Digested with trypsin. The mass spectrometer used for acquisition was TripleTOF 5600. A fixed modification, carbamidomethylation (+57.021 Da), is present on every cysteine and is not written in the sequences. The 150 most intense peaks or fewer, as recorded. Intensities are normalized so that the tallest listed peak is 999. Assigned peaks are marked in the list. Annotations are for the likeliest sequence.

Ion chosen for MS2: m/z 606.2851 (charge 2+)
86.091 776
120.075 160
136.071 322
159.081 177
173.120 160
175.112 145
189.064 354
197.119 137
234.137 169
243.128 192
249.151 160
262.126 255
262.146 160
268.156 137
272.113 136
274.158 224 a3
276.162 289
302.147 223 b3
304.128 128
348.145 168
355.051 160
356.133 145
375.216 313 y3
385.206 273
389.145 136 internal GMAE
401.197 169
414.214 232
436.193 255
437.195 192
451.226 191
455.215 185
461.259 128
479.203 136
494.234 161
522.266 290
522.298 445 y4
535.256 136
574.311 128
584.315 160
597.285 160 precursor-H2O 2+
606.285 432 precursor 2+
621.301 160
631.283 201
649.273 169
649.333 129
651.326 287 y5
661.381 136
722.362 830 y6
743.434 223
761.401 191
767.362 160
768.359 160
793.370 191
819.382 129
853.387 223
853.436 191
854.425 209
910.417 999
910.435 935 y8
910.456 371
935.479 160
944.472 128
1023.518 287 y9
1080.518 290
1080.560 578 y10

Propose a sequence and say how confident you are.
{"MGIGMAEFLDK": "99%"}

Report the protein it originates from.
Squalene synthase (FDFT1, P37268), residues 150 to 160.

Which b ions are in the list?
b3.